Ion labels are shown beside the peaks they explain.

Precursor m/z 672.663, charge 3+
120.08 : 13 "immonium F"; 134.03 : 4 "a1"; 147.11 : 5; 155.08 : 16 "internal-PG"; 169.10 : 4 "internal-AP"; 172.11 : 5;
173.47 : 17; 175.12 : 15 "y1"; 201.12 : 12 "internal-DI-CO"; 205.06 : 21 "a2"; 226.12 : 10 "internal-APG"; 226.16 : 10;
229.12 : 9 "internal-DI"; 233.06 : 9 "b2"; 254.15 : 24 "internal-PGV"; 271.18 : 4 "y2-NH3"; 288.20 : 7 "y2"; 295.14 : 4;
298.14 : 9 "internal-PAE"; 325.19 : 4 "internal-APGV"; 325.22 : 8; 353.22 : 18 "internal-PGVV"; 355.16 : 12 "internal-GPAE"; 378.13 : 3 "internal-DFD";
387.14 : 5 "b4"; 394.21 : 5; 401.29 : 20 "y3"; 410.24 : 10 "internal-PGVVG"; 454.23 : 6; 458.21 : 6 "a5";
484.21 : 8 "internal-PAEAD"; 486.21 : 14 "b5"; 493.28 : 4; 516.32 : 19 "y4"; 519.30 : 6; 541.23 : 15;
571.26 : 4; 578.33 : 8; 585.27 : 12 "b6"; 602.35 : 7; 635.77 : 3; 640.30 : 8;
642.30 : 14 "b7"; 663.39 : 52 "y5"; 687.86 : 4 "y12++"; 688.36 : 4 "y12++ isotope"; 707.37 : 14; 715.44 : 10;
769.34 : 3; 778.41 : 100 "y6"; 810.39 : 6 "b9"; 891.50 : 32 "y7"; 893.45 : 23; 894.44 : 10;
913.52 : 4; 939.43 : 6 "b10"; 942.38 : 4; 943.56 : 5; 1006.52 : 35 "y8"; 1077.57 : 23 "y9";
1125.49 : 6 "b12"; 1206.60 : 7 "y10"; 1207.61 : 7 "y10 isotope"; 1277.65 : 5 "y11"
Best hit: C(+58.01)APGVVGPAEADIDFDIIR (confidence 0.99)
Modifications: carboxymethylation on C1
Calculated mass: 2014.9670 Da
Bond coverage: 16 of 18
Source protein: Filamin-A (FLNA, P21333)
Order taken from the database: C1-A2, P3-G4

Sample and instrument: Origin (species): Homo sapiens. BioID proximity labelling in immortalized human podocytes with BirA-tagged RhoA, Rac1 and Cdc42 baits. Baits cover wild-type, nucleotide-free and constitutively active forms to map interactors of each nucleotide state. Enzyme used for proteolysis: trypsin. MS/MS acquired on Orbitrap Fusion.